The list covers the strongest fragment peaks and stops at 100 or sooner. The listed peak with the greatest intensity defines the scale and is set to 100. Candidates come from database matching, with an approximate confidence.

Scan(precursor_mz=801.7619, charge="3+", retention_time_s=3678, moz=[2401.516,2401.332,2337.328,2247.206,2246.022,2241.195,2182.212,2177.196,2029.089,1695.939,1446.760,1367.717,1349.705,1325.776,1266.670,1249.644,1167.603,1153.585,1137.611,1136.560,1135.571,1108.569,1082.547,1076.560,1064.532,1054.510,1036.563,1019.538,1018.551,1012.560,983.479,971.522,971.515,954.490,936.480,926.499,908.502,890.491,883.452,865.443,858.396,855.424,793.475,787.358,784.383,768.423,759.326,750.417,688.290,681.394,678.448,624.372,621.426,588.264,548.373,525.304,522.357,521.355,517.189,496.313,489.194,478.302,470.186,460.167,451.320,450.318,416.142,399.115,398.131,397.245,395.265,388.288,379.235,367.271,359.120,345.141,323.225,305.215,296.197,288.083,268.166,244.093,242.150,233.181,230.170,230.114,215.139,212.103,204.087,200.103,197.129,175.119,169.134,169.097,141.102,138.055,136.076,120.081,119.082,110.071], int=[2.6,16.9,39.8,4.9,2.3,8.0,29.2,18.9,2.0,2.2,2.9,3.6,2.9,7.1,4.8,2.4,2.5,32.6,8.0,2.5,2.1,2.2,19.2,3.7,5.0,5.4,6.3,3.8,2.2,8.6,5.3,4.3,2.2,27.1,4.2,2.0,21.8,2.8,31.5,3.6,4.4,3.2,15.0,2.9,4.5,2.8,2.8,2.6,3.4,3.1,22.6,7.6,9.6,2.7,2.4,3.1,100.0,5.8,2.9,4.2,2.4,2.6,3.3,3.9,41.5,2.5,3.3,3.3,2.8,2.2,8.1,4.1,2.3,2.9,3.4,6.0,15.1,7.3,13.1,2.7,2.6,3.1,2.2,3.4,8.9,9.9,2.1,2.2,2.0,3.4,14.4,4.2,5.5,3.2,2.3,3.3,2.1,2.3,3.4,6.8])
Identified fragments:
y(1) +K(+304.21): 451.320
y(2) +A: 522.357
y(3) +V: 621.426
y(4) +G: 678.448
y(5) +D: 793.475
y(5)++: 397.245
y(6) +D: 908.502
y(7) +Q: 1036.563
y(8) +T: 1137.611
b(2) +VP: 197.129
b(3) +V: 296.197
b(4) +V: 395.265
b(5) +T: 496.313
b(6) +Q: 624.372
b(7) +G: 681.394
b(8) +S: 768.423
b(9) +D: 883.452
b(10) +A: 954.490
b(11) +Q: 1082.547
b(12) +A: 1153.585
b(13) +L: 1266.670
b(14) +T: 1367.717
y(6)-H2O: 890.491
y(7)-H2O: 1018.551
y(7)-NH3: 1019.538
b(5)-H2O: 478.302
b(8)-H2O: 750.417
b(9)-H2O: 865.443
b(10)-H2O: 936.480
b(11)-H2O: 1064.532
b(12)-H2O: 1135.571
b(12)-NH3: 1136.560
b(13)-NH3: 1249.644
b(14)-H2O: 1349.705
a(2): 169.134
a(4): 367.271
a(10): 926.499
int AQ: 200.103
int TQ-H2O: 212.103
int LT: 215.139
int TQ: 230.114
int QD: 244.093
int DDG: 288.083
int TQD: 345.141
int QDD: 359.120
int QDDG: 416.142
int TQDD: 460.167
int PVVTQ: 525.304
cleaved tag: 305.215
Proposed peptide: VPVVTQGSDAQALTQDDGVAK(+304.21)
Confidence: confident
Next best: none
Modifications: a TMTpro tag on K21
Calculated mass: 2402.2614 Da
Mass error: +1.0 ppm
Explained intensity: 63%
Protein: Complement C3 (C3, P01026)

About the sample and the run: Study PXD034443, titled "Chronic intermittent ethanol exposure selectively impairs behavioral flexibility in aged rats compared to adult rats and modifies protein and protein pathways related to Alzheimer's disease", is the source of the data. Source species: Rattus norvegicus. Sample conditions: material: hippocampus; time: young adult (8 weeks old at start); tmt mix: ethanol gavage and water gavage rats; fraction: 10. The protein sample was treated with trypsin for digestion. For these measurements the instrument was Q Exactive HF.